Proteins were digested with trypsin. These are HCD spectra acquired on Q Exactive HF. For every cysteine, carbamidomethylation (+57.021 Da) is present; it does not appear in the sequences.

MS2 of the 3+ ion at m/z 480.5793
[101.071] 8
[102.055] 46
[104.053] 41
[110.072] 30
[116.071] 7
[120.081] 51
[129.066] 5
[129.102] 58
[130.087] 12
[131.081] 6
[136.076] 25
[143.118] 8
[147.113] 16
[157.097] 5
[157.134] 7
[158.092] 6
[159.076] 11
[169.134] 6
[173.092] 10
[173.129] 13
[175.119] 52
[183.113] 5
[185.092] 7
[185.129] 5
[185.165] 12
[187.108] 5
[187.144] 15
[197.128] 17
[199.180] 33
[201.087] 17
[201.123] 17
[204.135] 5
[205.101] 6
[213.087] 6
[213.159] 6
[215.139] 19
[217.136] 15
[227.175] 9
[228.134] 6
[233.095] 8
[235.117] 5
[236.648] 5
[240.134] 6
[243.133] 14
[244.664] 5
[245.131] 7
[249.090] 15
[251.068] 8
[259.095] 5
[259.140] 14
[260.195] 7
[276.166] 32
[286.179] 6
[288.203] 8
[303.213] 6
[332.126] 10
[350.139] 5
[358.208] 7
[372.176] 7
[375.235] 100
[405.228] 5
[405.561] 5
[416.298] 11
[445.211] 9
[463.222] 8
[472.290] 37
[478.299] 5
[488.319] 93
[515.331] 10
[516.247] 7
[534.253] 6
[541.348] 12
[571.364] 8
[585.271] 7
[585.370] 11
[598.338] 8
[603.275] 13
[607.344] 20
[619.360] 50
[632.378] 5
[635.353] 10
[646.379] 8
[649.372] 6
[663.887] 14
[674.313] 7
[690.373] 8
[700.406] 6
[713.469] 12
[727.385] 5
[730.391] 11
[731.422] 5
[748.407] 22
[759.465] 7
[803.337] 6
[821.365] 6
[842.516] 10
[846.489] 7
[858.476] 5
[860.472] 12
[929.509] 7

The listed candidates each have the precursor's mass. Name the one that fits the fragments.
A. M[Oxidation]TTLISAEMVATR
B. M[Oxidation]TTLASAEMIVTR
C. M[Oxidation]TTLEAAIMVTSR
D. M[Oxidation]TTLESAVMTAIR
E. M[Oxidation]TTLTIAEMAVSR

(B)
The number of matched b and y ions is 5 for A, 11 for B, 4 for C, 5 for D and 4 for E.

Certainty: high, 99%
Identified fragments: 375.235 y3 | 488.319 y4 | 175.119 y1 | 619.360 y5 | 102.055 immonium E | 104.053 immonium M | 276.166 y2 | 748.407 y6 | 249.090 b2 | 259.140 y2-NH3 | 603.275 b6-H2O | 730.391 y6-H2O | 332.126 b3-H2O | 445.211 b4-H2O | 463.222 b4 | 185.092 b2-CH4SO | 674.313 b7-H2O | 358.208 y3-NH3 | 516.247 b5-H2O | 158.092 y1-NH3 | 821.365 b8 | 350.139 b3 | 244.664 y4²⁺